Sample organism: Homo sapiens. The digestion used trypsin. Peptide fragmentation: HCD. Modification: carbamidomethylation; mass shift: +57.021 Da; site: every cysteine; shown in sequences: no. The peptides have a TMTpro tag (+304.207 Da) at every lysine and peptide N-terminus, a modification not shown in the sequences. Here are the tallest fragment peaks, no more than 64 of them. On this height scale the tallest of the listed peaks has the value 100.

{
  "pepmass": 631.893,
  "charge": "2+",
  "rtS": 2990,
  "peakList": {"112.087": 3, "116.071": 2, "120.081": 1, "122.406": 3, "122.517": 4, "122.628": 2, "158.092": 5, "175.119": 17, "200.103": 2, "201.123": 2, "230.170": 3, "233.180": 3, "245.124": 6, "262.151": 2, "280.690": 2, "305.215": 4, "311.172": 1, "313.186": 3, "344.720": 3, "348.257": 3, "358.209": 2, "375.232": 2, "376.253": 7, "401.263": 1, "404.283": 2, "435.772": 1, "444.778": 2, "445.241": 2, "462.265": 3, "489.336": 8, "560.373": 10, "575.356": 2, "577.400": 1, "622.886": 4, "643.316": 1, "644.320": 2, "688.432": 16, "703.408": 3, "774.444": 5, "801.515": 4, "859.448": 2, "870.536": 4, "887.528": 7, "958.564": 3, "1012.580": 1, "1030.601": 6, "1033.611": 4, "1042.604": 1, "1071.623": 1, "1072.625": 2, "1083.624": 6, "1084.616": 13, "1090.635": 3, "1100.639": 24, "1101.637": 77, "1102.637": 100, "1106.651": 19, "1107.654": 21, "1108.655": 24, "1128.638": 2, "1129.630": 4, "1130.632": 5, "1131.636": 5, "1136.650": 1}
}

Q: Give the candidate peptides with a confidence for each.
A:
#1 ALAQLSLSR: firm, 99%

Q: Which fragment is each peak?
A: 175.119: y1 +R; 262.151: y2 +S; 375.232: y3 +L; 462.265: y4 +S; 575.356: y5 +L; 703.408: y6 +Q; 774.444: y7 +A; 887.528: y8 +L; 376.253: b1 +A; 489.336: b2 +L; 560.373: b3 +A; 688.432: b4 +Q; 801.515: b5 +L; 158.092: y1-NH3; 245.124: y2-NH3; 358.209: y3-NH3; 445.241: y4-NH3; 870.536: b6-H2O; 1071.623: b8-NH3; 348.257: a1; 622.886: precursor-H2O++; 313.186: int LAQ; 112.087: immonium R-NH3; 305.215: whole tag

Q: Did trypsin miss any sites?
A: None.